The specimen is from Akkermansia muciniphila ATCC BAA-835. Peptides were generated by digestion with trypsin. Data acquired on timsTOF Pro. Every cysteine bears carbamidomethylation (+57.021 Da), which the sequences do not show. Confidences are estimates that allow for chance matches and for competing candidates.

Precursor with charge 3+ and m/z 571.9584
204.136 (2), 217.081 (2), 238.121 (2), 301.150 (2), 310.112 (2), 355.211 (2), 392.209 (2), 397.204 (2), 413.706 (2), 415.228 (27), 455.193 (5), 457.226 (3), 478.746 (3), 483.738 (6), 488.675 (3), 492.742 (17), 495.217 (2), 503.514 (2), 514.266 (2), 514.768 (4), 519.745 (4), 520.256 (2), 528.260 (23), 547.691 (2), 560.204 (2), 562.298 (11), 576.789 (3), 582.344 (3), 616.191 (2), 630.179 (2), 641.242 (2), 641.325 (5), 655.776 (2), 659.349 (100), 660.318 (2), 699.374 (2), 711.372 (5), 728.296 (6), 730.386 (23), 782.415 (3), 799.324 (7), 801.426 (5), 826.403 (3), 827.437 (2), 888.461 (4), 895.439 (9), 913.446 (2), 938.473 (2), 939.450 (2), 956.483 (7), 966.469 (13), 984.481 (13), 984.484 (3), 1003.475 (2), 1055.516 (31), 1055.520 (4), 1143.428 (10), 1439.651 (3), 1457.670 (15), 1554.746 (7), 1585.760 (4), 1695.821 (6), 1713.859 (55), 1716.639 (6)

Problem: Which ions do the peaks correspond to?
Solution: {"204.136": "y2 +GK", "415.228": "y4 +PN", "562.298": "y5 +F", "659.349": "y6 +P", "730.386": "y7 +A", "801.426": "y8 +A", "888.461": "y9 +S", "1003.475": "y10 +D", "1457.670": "y14", "1585.760": "y15 +K", "582.344": "b5", "711.372": "b6 +E", "826.403": "b7 +D", "413.706": "b7++", "913.446": "b8 +S", "457.226": "b8++", "984.481": "b9 +A", "492.742": "b9++", "1055.520": "b10 +A", "528.260": "b10++", "576.789": "b11++ +P", "301.150": "y3-NH3", "1439.651": "y14-H2O", "895.439": "b8-H2O", "966.469": "b9-H2O", "483.738": "b9-H2O++", "519.745": "b10-NH3++", "641.325": "b12-H2O++", "956.483": "a9", "1713.859": "precursor", "455.193": "internal PPME", "560.204": "internal PMEDS"}

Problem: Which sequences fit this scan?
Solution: KKPPMEDSAAPFPNGK (confidence 99%)

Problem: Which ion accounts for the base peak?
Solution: mz=659.349; ion=y6; description=the last 6 residues (PFPNGK), charge 1+

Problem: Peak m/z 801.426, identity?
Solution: Peak m/z 801.426 -> y8: the last 8 residues (AAPFPNGK), charge 1+.

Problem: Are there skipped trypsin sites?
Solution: Missed cleavage count: 1; located after K1.